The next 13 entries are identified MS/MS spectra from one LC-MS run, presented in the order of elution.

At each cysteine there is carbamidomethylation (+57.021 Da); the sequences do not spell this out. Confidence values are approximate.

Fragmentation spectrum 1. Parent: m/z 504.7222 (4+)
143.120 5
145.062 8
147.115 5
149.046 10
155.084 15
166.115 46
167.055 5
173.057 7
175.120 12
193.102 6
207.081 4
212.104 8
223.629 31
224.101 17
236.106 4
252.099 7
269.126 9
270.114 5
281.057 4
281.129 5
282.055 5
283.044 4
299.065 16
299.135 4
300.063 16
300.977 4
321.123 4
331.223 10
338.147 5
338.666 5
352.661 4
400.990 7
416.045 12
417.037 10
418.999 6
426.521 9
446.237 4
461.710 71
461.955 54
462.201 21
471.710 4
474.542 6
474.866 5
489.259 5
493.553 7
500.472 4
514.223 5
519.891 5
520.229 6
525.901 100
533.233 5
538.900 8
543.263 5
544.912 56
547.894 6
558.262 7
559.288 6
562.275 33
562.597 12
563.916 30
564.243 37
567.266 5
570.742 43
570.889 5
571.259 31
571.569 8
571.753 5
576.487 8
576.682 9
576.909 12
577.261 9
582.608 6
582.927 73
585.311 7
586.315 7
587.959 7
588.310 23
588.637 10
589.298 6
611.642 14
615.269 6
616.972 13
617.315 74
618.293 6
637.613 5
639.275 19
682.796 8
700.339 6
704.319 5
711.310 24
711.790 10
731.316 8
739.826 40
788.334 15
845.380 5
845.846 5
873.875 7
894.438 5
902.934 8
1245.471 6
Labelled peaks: y1 = 175.12; y2 = 331.22; y2++ = 166.12; y3++ = 223.63; y5 = 618.29; y7+++ = 299.14; y10++ = 570.74; y11++ = 639.28; y11+++ = 426.52; y12++ = 682.80; y13++ = 711.31; y13+++ = 474.54; y14++ = 739.83; y14+++ = 493.55; y15++ = 788.33; y15+++ = 525.90; y16+++ = 544.91; y17++ = 845.38; y17+++ = 563.92; y18++ = 873.88; y18+++ = 582.93; y19+++ = 615.27; b2 = 173.06; b3 = 270.11; y4-H2O = 543.26; y14-NH3++ = 731.32; b3-H2O = 252.10; b7-H2O = 520.23; a2 = 145.06; precursor-NH3++++ = 500.47; internal-GP = 155.08; internal-GPG = 212.10; internal-GPGG = 269.13
Best candidate: DGPGGGPGGSHMGGNYGDDRR
Assignment confidence: firm
Precursor mass error: +14.7 ppm | Organism: Homo sapiens | Residues whose order the peaks leave open: D1-G2, M12-G14, N15-Y16, G17-D18

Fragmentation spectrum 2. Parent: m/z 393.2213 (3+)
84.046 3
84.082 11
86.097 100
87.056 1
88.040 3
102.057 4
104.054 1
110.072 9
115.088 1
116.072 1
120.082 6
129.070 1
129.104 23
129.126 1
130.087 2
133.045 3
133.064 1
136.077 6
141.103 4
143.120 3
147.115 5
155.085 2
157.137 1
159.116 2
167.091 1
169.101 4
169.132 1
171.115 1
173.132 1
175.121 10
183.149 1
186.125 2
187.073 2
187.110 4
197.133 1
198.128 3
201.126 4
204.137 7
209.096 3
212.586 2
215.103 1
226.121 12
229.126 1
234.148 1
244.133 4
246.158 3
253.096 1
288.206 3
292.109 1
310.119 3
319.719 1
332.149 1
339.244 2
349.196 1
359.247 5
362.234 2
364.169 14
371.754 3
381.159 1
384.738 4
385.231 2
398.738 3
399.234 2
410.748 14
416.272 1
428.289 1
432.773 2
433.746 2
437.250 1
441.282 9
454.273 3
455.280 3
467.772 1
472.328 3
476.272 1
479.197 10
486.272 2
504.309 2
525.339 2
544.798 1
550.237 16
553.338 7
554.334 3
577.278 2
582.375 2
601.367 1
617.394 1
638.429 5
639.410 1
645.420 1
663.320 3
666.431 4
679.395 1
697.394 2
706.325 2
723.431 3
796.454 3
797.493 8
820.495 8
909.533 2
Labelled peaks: y1 = 175.12; y2 = 246.16; y3 = 359.25; y4 = 472.33; y5 = 601.37; y7 = 797.49; y8++ = 467.77; b4 = 381.16; b6 = 577.28; b7 = 706.33; y2-NH3 = 229.13; y10-H2O++ = 544.80; internal-GDH = 310.12; imm. E-H2O = 84.05; imm. L/I = 86.10; imm. D = 88.04; imm. E = 102.06; imm. H = 110.07
Best candidate: AGDHPVELLAR
Assignment confidence: good
Precursor mass error: +14.4 ppm | Organism: Homo sapiens | Residues whose order the peaks leave open: A1-D3, P5-V6

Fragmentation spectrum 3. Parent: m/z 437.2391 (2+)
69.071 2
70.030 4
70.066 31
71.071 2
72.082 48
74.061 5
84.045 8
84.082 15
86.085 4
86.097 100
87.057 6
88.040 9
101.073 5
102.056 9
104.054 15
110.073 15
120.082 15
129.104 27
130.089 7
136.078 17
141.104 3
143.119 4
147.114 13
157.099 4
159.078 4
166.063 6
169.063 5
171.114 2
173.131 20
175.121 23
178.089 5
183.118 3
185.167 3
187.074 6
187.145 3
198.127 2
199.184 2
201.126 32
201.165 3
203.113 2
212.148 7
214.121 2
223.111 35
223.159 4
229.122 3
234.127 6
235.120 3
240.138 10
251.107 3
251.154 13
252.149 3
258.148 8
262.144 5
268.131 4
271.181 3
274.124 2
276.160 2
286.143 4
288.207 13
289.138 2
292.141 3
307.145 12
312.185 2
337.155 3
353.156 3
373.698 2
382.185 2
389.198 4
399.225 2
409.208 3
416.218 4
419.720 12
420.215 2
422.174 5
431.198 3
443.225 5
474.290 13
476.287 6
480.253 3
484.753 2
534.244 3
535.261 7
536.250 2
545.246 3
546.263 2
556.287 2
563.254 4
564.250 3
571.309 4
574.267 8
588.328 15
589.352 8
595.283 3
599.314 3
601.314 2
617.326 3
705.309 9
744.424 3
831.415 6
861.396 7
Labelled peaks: y1 = 175.12; y2 = 288.21; y3 = 474.29; y4 = 588.33; y6 = 744.42; b2 = 187.07; b3 = 286.14; y2-NH3 = 271.18; y4-NH3 = 571.31; b2-H2O = 169.06; b3-H2O = 268.13; a1 = 102.06; a2 = 159.08; a3 = 258.15; imm. V = 72.08; imm. E-H2O = 84.05; imm. L/I = 86.10; imm. N = 87.06
Best candidate: EGVNWLR
Assignment confidence: good
Precursor mass error: +15.1 ppm | Organism: Homo sapiens | Residues whose order the peaks leave open: none

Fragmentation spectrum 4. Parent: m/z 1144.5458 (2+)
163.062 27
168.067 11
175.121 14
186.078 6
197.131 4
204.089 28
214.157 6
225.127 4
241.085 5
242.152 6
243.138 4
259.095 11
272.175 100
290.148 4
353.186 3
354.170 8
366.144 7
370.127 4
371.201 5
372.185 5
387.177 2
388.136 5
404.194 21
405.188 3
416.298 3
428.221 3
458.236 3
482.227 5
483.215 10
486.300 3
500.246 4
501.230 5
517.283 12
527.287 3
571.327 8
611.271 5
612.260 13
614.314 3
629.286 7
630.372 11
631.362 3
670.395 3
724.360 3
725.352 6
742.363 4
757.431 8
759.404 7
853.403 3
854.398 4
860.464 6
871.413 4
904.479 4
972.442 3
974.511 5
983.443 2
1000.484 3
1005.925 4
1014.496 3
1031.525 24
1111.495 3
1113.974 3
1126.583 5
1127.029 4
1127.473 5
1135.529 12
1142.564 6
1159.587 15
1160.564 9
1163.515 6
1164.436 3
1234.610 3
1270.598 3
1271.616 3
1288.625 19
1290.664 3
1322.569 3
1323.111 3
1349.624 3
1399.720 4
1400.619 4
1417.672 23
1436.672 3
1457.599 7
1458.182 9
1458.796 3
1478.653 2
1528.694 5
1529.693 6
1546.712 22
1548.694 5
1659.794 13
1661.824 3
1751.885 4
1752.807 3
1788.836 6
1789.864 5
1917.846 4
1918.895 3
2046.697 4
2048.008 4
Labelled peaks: y1 = 175.12; y2 = 290.15; y3 = 404.19; y4 = 517.28; y5 = 630.37; y6 = 759.40; y7 = 860.46; y8 = 974.51; y9 = 1031.53; y10 = 1159.59; y11 = 1288.63; y12 = 1417.67; y13 = 1546.71; y14 = 1659.79; y15 = 1788.84; b2 = 242.15; b3 = 371.20; b5 = 629.29; b6 = 742.36; b7 = 871.41; y4-NH3 = 500.25; y9-NH3 = 1014.50; y10-NH3 = 1142.56; y11-H2O = 1270.60; y11-NH3 = 1271.62; y12-NH3 = 1400.62; y13-H2O = 1528.69; y13-NH3 = 1529.69; b2-NH3 = 225.13; b3-H2O = 353.19; b3-NH3 = 354.17; b4-H2O = 482.23; b4-NH3 = 483.22; b5-H2O = 611.27; b5-NH3 = 612.26; b6-H2O = 724.36; b6-NH3 = 725.35; b7-H2O = 853.40; b7-NH3 = 854.40; b8-NH3 = 983.44; b9-H2O = 1111.50; a2 = 214.16; precursor-H2O++ = 1135.53; internal-EE-H2O = 241.09; internal-LE = 243.14; internal-EE = 259.10; internal-EEE-H2O = 370.13; internal-EEE = 388.14
Best candidate: QLEEELEEEQGNTELINDR
Assignment confidence: firm
Precursor mass error: +13.9 ppm | Organism: Homo sapiens | Residues whose order the peaks leave open: Q1-L2

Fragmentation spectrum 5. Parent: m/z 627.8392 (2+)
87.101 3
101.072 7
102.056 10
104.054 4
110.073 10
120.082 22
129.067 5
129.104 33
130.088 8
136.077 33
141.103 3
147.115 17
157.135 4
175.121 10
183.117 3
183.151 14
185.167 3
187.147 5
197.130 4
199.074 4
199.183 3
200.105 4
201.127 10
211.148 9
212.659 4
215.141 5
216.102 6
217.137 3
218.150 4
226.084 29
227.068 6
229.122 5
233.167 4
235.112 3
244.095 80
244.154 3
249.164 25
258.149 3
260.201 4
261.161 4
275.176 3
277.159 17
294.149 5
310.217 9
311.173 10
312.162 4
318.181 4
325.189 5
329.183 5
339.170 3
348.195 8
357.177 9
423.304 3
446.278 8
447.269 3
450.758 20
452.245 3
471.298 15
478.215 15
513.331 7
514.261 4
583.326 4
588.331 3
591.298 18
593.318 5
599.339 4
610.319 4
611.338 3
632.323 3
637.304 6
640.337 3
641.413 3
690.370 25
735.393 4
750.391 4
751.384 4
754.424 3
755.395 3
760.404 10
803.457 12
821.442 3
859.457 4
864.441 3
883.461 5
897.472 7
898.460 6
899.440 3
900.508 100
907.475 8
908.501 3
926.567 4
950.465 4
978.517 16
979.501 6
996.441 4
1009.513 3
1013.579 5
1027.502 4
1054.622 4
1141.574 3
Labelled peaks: y1 = 147.12; y2 = 275.18; y4 = 471.30; y7 = 760.40; y8 = 907.48; y9 = 978.52; y10 = 1141.57; b2 = 277.16; b3 = 348.20; y1-H2O = 129.10; y1-NH3 = 130.09; y2-NH3 = 258.15; a2 = 249.16; internal-PVQ = 325.19; imm. Q = 101.07; imm. M = 104.05; imm. F = 120.08; imm. Y = 136.08
Best candidate: IYAFMGTPVQK
Assignment confidence: firm
Precursor mass error: +12.8 ppm | Organism: Homo sapiens | Residues whose order the peaks leave open: M5-T7, P8-V9

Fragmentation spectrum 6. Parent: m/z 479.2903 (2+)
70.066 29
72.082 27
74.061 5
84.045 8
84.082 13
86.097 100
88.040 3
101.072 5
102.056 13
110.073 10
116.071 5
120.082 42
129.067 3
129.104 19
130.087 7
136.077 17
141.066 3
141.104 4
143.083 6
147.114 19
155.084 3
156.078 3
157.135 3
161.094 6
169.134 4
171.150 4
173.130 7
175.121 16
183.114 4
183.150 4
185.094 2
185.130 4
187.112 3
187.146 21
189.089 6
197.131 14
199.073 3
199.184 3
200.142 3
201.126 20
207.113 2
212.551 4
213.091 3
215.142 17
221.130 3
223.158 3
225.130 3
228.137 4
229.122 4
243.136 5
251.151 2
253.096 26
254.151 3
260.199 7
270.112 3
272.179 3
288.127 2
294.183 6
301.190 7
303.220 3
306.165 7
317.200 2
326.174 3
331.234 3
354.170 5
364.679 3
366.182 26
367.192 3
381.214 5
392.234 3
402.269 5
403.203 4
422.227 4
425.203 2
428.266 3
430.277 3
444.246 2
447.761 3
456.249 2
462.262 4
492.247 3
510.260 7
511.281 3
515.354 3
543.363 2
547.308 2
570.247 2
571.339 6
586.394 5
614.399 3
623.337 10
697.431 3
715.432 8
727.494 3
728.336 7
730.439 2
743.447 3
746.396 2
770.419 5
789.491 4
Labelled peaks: y1 = 147.11; y2 = 260.20; y3 = 331.23; y4 = 402.27; y5 = 515.35; y6 = 586.39; y7 = 715.43; b2 = 243.14; y1-H2O = 129.10; y1-NH3 = 130.09; y7-H2O = 697.43; b3-H2O = 354.17; b4-H2O = 425.20; a1 = 102.06; a2 = 215.14; imm. E-H2O = 84.05; imm. K-NH3 = 84.08; imm. L/I = 86.10
Best candidate: EIEALAALK
Assignment confidence: good
Precursor mass error: +12.3 ppm | Organism: Homo sapiens | Residues whose order the peaks leave open: E1-I2

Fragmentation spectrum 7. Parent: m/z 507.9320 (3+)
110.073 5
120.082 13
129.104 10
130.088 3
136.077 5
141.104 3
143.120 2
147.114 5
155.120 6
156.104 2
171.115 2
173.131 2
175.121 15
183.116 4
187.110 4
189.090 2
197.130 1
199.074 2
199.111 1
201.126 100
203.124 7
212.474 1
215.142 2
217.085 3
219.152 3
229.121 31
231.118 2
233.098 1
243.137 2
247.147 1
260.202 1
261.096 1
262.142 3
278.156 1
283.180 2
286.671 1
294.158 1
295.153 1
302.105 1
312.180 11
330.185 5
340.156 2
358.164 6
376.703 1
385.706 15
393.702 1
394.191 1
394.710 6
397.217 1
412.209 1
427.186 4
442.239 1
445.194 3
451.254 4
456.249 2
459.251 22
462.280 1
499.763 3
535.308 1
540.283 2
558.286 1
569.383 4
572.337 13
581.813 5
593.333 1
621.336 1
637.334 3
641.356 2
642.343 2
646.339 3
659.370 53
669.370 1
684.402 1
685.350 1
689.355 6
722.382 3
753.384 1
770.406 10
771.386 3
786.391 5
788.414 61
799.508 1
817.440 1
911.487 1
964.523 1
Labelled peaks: y1 = 147.11; y2 = 278.16; y5 = 689.36; y6 = 817.44; y7 = 964.52; y9++ = 581.81; y10++ = 646.34; b2 = 231.12; y1-H2O = 129.10; y1-NH3 = 130.09; y10-H2O++ = 637.33; a2 = 203.12; imm. F = 120.08
Best candidate: VMEPTFKPWQMK
Assignment confidence: good
Precursor mass error: +14.6 ppm | Organism: Homo sapiens | Residues whose order the peaks leave open: V1-M2, P4-T5, P8-Q10

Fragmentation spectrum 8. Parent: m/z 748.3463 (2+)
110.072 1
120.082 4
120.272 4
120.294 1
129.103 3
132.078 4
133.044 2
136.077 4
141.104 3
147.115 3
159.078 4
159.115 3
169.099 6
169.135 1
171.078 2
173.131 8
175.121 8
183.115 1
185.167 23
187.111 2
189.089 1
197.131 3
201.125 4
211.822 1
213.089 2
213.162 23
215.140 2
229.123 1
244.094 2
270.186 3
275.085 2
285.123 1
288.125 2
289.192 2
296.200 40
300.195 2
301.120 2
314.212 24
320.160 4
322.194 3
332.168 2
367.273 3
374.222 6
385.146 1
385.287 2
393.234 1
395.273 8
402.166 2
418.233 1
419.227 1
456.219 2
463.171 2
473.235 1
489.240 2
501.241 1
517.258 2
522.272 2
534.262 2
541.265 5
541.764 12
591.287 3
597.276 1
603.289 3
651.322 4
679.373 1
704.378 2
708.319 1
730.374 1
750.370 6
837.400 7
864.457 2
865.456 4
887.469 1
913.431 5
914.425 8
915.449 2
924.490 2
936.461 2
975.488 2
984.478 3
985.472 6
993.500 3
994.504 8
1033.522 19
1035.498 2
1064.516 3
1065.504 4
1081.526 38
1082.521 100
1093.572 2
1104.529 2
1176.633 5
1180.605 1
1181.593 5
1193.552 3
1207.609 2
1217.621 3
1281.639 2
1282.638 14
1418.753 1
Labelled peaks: y1 = 175.12; y2 = 322.19; y3 = 393.23; y4 = 522.27; y5 = 651.32; y6 = 837.40; y7 = 936.46; y8 = 1033.52; y8++ = 517.26; y9 = 1193.55; y9++ = 597.28; b2 = 189.09; b4 = 463.17; b2-H2O = 171.08; b3-H2O = 285.12; imm. F = 120.08; imm. C(cam) = 133.04
Best candidate: STNCPVWEEAFR
Assignment confidence: good
Precursor mass error: +14.6 ppm | Organism: Homo sapiens | Residues whose order the peaks leave open: S1-T2

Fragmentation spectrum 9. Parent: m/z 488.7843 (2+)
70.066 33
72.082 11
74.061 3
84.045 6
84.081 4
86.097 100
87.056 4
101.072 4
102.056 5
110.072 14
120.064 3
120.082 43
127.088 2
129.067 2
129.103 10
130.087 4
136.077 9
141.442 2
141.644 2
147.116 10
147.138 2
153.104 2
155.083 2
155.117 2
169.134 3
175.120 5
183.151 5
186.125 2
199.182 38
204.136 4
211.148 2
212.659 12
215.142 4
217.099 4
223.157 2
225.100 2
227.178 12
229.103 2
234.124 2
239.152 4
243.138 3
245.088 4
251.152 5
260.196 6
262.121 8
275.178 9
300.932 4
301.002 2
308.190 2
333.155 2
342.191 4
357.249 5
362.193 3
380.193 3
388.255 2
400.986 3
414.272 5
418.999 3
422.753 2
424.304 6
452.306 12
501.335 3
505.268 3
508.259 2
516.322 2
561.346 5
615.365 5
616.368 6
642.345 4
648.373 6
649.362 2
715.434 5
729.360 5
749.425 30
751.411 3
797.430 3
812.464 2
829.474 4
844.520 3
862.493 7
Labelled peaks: y1 = 147.12; y2 = 204.14; y4 = 388.26; y5 = 501.34; y6 = 616.37; y7 = 715.43; y8 = 829.47; b2 = 262.12; y1-H2O = 129.10; y1-NH3 = 130.09; y2-H2O = 186.13; y8-NH3 = 812.46; b2-NH3 = 245.09; a2 = 234.12; imm. V = 72.08; imm. K-NH3 = 84.08; imm. L/I = 86.10; imm. N = 87.06; imm. F = 120.08
Best candidate: FNVDLLAGK
Assignment confidence: good
Precursor mass error: +15.5 ppm | Organism: Homo sapiens | Residues whose order the peaks leave open: L6-A7

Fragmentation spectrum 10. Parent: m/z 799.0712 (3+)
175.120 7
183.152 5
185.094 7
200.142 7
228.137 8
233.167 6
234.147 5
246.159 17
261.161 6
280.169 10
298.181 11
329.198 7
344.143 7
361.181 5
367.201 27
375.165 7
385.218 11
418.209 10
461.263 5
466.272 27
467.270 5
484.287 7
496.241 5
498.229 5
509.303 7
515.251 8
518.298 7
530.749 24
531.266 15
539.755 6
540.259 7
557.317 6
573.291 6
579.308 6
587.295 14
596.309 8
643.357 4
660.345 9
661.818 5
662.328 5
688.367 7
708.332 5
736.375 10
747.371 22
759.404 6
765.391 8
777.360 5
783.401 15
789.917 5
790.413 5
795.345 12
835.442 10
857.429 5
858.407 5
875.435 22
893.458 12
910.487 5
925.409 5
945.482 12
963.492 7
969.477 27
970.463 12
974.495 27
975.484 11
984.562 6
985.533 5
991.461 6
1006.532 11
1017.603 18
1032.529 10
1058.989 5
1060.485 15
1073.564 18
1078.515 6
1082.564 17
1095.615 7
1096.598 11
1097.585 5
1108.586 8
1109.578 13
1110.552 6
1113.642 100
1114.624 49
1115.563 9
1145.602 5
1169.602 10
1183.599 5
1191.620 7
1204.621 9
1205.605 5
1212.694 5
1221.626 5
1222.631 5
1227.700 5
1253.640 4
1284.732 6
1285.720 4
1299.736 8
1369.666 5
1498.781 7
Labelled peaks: y1 = 175.12; y2 = 246.16; y3 = 361.18; y4 = 418.21; y6 = 660.35; y7 = 747.37; y8 = 875.44; y9 = 974.50; y10 = 1073.56; y11 = 1204.62; b8 = 795.35; b10 = 991.46; b10++ = 496.24; b11 = 1078.52; b11++ = 539.76; b12++ = 596.31; b13++ = 661.82; y8-H2O = 857.43; y8-NH3 = 858.41; y16-H2O++ = 835.44; b11-H2O = 1060.49; b11-H2O++ = 530.75; b12-H2O++ = 587.30; b11++ isotope = 540.26
Best candidate: N(deam)GNHVANSPVSIMVVQSEIGDAR
Assignment confidence: good
Lower-ranked matches: NGNHVAN(deam)SPVSIMVVQSEIGDAR - speculative; NGN(deam)HVANSPVSIMVVQSEIGDAR - speculative
These differ only in where the modification sits.
Precursor mass error: +13.3 ppm | Organism: Homo sapiens | Residues whose order the peaks leave open: N1-S8, P9-V10, E18-I19

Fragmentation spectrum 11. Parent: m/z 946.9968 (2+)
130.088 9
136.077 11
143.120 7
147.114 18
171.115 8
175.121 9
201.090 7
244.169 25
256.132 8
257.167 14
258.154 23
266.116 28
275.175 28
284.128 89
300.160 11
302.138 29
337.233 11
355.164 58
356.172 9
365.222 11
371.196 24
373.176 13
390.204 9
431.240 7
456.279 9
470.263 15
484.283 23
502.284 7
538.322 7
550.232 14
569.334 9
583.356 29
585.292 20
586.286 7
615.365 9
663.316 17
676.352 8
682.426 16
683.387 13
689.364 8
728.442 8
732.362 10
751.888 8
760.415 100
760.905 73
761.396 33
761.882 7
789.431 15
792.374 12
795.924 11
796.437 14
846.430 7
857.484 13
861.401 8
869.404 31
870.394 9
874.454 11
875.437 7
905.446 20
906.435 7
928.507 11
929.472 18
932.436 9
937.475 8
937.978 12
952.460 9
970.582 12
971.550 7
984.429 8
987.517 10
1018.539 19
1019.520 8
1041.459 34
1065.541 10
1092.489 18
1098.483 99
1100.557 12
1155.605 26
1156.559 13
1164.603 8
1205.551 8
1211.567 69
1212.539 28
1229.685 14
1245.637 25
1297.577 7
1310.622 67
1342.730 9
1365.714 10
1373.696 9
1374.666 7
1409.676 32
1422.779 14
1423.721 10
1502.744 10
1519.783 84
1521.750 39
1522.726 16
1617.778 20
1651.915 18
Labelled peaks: y1 = 147.11; y2 = 275.18; y3 = 390.20; y4 = 550.23; y5 = 663.32; y6 = 792.37; y7 = 905.45; y8 = 1018.54; y9 = 1155.61; y11 = 1365.71; y12 = 1422.78; y13 = 1519.78; y13++ = 760.42; y14++ = 795.92; y15++ = 846.43; b9 = 875.44; y1-NH3 = 130.09; y3-NH3 = 373.18; y13-NH3 = 1502.74; y13-NH3++ = 751.89; precursor-H2O++ = 937.98; internal-PGPI = 365.22; internal-TTAP = 371.20; internal-PGPIH = 502.28; internal-PGPIHL = 615.37
Best candidate: (carb)-GTTAPGPIHLLELCDQK
Assignment confidence: good
Precursor mass error: +17.3 ppm | Organism: Homo sapiens | Residues whose order the peaks leave open: G1-T2, P7-I8

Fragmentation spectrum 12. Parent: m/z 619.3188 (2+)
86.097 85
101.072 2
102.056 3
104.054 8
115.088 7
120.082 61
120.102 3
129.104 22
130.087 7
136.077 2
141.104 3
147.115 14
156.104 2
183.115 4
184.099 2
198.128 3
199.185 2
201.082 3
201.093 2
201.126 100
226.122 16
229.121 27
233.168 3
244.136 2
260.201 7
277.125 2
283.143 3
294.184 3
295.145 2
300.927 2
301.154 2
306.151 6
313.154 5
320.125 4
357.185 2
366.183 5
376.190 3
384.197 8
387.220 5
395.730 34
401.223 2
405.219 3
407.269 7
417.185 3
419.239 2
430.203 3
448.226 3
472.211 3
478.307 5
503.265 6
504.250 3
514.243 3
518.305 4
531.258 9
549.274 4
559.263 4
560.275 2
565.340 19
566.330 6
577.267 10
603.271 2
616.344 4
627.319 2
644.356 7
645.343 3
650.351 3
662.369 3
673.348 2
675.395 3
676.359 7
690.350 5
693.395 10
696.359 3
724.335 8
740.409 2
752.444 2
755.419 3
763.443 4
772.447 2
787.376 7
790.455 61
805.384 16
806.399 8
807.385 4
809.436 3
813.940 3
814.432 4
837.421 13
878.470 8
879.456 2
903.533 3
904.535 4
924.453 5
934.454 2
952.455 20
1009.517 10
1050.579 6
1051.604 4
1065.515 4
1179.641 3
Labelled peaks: y1 = 147.12; y2 = 294.18; y3 = 407.27; y5 = 650.35; y6 = 763.44; y7 = 878.47; y8 = 1009.52; b2 = 229.12; y1-H2O = 129.10; y1-NH3 = 130.09; y4-H2O = 518.31; a2 = 201.13; internal-DINE = 472.21; internal-NEIF = 504.25; imm. L/I = 86.10; imm. E = 102.06; imm. M = 104.05; imm. F = 120.08
Best candidate: DIMDINEIFK
Assignment confidence: good
Precursor mass error: +13.7 ppm | Organism: Homo sapiens | Residues whose order the peaks leave open: D1-I2, N6-E7

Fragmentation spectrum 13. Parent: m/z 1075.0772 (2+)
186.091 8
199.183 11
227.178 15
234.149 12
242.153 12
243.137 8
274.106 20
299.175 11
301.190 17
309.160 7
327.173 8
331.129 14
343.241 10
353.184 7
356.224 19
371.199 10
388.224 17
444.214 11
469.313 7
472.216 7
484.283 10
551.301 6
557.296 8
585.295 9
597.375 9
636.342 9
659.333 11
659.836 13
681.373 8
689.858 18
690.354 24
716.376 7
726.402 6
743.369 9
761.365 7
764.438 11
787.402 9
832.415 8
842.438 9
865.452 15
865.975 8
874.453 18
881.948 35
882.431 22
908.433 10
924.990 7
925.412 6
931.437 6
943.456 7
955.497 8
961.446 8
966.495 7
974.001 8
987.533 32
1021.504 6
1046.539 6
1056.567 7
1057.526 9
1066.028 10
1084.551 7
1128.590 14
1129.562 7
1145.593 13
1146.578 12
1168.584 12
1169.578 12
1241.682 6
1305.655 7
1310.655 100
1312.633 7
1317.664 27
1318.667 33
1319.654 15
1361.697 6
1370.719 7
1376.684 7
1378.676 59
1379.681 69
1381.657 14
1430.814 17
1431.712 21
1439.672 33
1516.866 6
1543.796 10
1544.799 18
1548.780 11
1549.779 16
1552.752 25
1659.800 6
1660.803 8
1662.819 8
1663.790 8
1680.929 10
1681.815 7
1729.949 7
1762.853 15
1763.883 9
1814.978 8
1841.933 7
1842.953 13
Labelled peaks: y4 = 551.30; y6 = 842.44; y7 = 955.50; y8 = 1084.55; y10 = 1310.66; y11 = 1439.67; y12 = 1552.75; b2 = 227.18; b3 = 356.22; b4 = 469.31; b5 = 597.38; y13-H2O = 1662.82; y13-NH3 = 1663.79; y13-NH3++ = 832.42; a2 = 199.18
Best candidate: LLELQLEPEELYQTFQR
Assignment confidence: firm
Precursor mass error: +13.7 ppm | Organism: Homo sapiens | Residues whose order the peaks leave open: P8-E9, Y12-Q13, T14-R17

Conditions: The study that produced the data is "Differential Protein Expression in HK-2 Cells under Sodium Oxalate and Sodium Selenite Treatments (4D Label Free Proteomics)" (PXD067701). The origin of the sample is Homo sapiens. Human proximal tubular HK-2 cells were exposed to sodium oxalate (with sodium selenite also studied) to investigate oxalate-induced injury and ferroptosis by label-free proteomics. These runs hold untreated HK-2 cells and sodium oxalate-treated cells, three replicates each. Recorded for this sample: strain: HK-2; material: cells. Protease: trypsin. Mass spectrometer Q Exactive, fragmentation HCD.